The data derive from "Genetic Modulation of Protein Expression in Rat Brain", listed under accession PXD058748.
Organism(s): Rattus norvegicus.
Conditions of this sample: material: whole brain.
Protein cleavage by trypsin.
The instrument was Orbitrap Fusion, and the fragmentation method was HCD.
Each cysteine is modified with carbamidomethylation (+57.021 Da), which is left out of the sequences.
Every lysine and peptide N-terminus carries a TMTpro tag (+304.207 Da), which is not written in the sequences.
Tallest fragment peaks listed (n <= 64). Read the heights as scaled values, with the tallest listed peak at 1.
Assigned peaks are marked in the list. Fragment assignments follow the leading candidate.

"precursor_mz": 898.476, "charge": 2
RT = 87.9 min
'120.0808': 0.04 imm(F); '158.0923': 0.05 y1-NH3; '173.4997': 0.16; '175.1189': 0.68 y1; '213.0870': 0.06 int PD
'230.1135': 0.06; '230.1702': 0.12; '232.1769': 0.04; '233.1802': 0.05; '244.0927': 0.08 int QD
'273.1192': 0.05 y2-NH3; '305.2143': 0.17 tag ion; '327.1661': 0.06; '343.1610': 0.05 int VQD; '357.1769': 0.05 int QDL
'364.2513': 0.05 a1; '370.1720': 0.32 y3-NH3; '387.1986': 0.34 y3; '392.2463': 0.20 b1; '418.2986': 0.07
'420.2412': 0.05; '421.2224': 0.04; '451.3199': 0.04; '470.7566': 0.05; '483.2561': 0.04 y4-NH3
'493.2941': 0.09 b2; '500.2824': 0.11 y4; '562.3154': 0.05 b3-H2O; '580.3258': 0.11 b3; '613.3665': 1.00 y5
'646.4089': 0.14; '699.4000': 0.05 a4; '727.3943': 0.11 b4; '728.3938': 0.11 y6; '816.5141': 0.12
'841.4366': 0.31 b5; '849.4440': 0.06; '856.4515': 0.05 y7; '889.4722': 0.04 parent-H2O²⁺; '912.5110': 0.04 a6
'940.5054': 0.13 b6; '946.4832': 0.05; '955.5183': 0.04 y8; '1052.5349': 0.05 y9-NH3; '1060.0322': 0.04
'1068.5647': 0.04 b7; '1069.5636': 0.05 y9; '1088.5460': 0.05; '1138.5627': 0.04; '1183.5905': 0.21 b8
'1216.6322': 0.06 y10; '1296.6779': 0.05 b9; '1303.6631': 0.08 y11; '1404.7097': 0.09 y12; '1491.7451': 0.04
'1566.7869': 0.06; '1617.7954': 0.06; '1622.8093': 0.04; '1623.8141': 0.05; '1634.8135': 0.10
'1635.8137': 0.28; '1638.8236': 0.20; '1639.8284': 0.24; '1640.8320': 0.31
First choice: STSFNVQDLLPDR 0.99
Elemental formula: C72[13C]7H127N19[15N]2O26 | Backbone bonds with an ion: 11 of 12 | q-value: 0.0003 | Source protein: Myosin light chain kinase, smooth muscle (Mylk, D3ZFU9) | Residues: 1429-1441 | Protein's organism: Rattus norvegicus | Neutral mass: 1794.937 Da | Order taken from the database: P11-D12